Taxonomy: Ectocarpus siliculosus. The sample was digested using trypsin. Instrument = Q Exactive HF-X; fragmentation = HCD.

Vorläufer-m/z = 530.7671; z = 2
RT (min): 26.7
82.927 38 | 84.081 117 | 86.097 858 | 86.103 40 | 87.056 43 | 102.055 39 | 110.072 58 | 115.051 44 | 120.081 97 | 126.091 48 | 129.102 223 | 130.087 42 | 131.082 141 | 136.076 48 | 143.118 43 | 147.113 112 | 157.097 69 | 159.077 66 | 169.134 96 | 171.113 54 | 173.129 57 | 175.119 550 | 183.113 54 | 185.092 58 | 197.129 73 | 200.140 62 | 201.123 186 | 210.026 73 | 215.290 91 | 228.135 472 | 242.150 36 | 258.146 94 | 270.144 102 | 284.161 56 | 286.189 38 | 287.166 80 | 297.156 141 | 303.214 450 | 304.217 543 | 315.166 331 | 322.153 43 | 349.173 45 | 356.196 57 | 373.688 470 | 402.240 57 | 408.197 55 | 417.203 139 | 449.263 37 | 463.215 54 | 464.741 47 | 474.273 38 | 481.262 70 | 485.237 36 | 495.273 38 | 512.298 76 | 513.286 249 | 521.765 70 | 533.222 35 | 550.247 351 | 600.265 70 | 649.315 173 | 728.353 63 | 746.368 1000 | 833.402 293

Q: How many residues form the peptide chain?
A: Its length is 11 residues.

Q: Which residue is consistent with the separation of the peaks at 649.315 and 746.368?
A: The step is 97.053; proline (P) has residue mass 97.053 and matches it.

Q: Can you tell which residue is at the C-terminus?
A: K, lysine.

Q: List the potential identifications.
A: GGLSPVSNSDK
Chance of being right: 99%

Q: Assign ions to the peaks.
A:
84.081,imm K-NH3
86.097,imm L/I
87.056,a2
115.051,b2
129.102,y1-H2O
130.087,y1-NH3
143.118,int. GL-CO
147.113,y1
157.097,int. SP-CO
169.134,int. PV-CO
171.113,int. GL
173.129,int. LS-CO
183.113,int. LS-H2O
185.092,int. SP
197.129,int. PV
200.140,a3
201.123,int. LS
228.135,b3
258.146,int. GLS
284.161,int. SPV
297.156,b4-H2O
315.166,b4
349.173,y3
373.688,y7++
408.197,y8-H2O++
417.203,y8++
463.215,y4
464.741,y9-H2O++
485.237,int. PVSNS
521.765,prec-H2O++
533.222,y5-NH3
550.247,y5
600.265,int. PVSNSD
649.315,y6
728.353,y7-H2O
746.368,y7
833.402,y8

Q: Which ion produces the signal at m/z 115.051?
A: m/z 115.051 is labelled b2, which refers to the first 2 residues (GG), charge 1+.

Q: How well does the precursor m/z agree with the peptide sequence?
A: Error 0.0 ppm vs. calculated m/z 530.7671.

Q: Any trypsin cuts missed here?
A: Zero.